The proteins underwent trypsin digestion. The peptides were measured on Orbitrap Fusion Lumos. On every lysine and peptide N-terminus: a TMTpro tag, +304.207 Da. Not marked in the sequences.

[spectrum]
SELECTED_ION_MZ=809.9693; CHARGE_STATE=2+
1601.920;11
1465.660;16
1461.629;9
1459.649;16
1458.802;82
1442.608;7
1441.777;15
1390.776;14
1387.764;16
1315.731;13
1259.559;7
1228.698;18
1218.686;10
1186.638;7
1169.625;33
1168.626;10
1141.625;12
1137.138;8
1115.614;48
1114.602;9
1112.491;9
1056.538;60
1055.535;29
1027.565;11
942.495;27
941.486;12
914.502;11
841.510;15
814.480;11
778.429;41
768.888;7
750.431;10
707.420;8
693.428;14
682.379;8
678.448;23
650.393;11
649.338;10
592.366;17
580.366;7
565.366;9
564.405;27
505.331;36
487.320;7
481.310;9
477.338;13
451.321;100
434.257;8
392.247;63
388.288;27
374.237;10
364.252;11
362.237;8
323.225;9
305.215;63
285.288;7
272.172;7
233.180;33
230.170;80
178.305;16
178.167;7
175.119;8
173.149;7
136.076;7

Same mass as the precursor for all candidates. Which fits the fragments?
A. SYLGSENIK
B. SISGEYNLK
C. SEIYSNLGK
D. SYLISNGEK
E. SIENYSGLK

Answer: B

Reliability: 99%
Fragment annotation: 136.076 is immonium Y | 305.215 is tag ion | 364.252 is a1 | 392.247 is b1 | 451.321 is y1 | 477.338 is a2 | 487.320 is b2-H2O | 505.331 is b2 | 564.405 is y2 | 592.366 is b3 | 678.448 is y3 | 750.431 is a5 | 778.429 is b5 | 841.510 is y4 | 941.486 is b6 | 1055.535 is b7 | 1114.602 is y7 | 1168.626 is b8